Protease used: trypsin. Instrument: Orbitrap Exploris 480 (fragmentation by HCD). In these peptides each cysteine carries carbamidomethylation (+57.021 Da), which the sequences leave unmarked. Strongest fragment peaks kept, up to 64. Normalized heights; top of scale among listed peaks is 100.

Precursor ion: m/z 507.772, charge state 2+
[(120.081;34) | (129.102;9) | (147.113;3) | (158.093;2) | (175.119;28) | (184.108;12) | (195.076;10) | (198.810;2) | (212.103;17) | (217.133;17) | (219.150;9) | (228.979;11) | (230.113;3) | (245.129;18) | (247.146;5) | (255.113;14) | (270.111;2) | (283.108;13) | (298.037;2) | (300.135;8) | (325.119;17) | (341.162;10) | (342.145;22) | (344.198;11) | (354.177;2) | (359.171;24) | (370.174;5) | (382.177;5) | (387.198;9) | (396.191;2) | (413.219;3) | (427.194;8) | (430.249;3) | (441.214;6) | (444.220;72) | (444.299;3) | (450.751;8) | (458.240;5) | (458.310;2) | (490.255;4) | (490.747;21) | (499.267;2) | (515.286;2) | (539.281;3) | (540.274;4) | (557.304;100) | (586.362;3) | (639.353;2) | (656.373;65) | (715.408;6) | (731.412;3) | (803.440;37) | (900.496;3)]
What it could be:
1) NPFVLGPDR [0.99]
Formula: C46H71N13O13
Share of listed intensity explained: 78%
Cleavages seen: 7 of 8
Residues the ladder does not order: P7-D8
Fragment annotation:
[(120.081;34) (Imm-F) | (129.102;9) (?) | (147.113;3) (?) | (158.093;2) (y1-NH3) | (175.119;28) (y1) | (184.108;12) (a2) | (195.076;10) (b2-NH3) | (198.810;2) (?) | (212.103;17) (b2) | (217.133;17) (PF-CO internal) | (219.150;9) (FV-CO internal) | (228.979;11) (?) | (230.113;3) (?) | (245.129;18) (PF internal) | (247.146;5) (FV internal) | (255.113;14) (?) | (270.111;2) (?) | (283.108;13) (?) | (298.037;2) (?) | (300.135;8) (?) | (325.119;17) (?) | (341.162;10) (b3-H2O) | (342.145;22) (b3-NH3) | (344.198;11) (PFV internal) | (354.177;2) (?) | (359.171;24) (b3) | (370.174;5) (y3-NH3) | (382.177;5) (?) | (387.198;9) (y3) | (396.191;2) (?) | (413.219;3) (?) | (427.194;8) (y4-NH3) | (430.249;3) (?) | (441.214;6) (b4-NH3) | (444.220;72) (y4) | (444.299;3) (?) | (450.751;8) (y8^2+) | (458.240;5) (b4) | (458.310;2) (?) | (490.255;4) (?) | (490.747;21) (?) | (499.267;2) (?) | (515.286;2) (?) | (539.281;3) (?) | (540.274;4) (y5-NH3) | (557.304;100) (y5) | (586.362;3) (?) | (639.353;2) (?) | (656.373;65) (y6) | (715.408;6) (?) | (731.412;3) (?) | (803.440;37) (y7) | (900.496;3) (y8)]